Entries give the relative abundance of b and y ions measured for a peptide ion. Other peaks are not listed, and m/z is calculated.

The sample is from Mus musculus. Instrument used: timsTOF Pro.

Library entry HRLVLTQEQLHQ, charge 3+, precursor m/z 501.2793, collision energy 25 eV
(360.729; 95) "b_6 2+";
(397.219; 37) "y_3";
(407.251; 45) "b_3";
(442.217; 100) "y_7 2+";
(489.280; 79) "b_8 2+";
(506.320; 53) "b_4";
(525.278; 49) "y_4";
(553.309; 52) "b_9 2+";
(619.404; 21) "b_5";
(654.321; 57) "y_5";
(678.381; 72) "b_11 2+";
(782.379; 59) "y_6";
(848.510; 45) "b_7";
(883.427; 42) "y_7";
(996.511; 46) "y_8"

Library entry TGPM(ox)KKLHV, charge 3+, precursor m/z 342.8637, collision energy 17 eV
(434.757; 92) "y_7 2+";
(455.252; 100) "b_8 2+";
(463.268; 83) "y_8 2+";
(496.324; 51) "y_4";
(624.419; 10) "y_5";
(771.455; 59) "y_6"

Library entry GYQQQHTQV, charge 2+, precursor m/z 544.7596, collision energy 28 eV
(347.193; 33) "y_3";
(349.151; 78) "b_3";
(477.209; 100) "b_4";
(484.251; 68) "y_4";
(605.268; 32) "b_5";
(612.310; 54) "y_5";
(740.369; 68) "y_6";
(742.327; 14) "b_6";
(843.374; 34) "b_7";
(868.427; 47) "y_7";
(971.433; 18) "b_8"

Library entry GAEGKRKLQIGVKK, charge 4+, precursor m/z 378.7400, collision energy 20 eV
(374.276; 54) "y_3";
(420.756; 83) "b_8 2+";
(431.298; 54) "y_4";
(484.785; 54) "b_9 2+";
(541.327; 83) "b_10 2+";
(544.382; 40) "y_5";
(619.372; 45) "b_12 2+";
(672.440; 100) "y_6";
(692.443; 71) "y_12 2+";
(840.505; 37) "b_8";
(1081.648; 42) "b_10"

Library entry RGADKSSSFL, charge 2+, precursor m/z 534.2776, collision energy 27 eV
(366.202; 29) "y_3";
(400.194; 63) "b_4";
(453.234; 12) "y_4";
(528.289; 66) "b_5";
(540.266; 20) "y_5";
(615.321; 35) "b_6";
(668.361; 24) "y_6";
(702.353; 73) "b_7";
(783.388; 16) "y_7";
(789.385; 100) "b_8";
(911.447; 14) "y_9";
(936.453; 37) "b_9"

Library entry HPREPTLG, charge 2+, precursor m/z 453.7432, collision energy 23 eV
(387.224; 11) "y_4";
(391.220; 20) "b_3";
(516.266; 14) "y_5";
(520.263; 17) "b_4";
(617.315; 10) "b_5";
(672.367; 10) "y_6";
(718.363; 30) "b_6";
(769.420; 100) "y_7"

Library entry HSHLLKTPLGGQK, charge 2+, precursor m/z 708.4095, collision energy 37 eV
(332.193; 63) "y_3";
(362.157; 100) "b_3";
(389.214; 14) "y_4";
(475.241; 86) "b_4";
(588.325; 54) "b_5";
(599.351; 71) "y_6";
(700.399; 65) "y_7";
(716.420; 75) "b_6";
(817.468; 77) "b_7";
(828.494; 57) "y_8";
(941.578; 53) "y_9";
(1027.605; 13) "b_9";
(1054.662; 62) "y_10"

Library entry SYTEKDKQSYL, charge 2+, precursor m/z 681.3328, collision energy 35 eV
(295.165; 97) "y_2";
(352.150; 16) "b_3";
(382.197; 50) "y_3";
(481.193; 15) "b_4";
(510.256; 20) "y_4";
(609.288; 33) "b_5";
(638.351; 41) "y_5";
(724.315; 36) "b_6";
(753.378; 29) "y_6";
(852.410; 40) "b_7";
(881.473; 62) "y_7";
(980.468; 100) "b_8";
(1010.515; 73) "y_8";
(1067.500; 33) "b_9"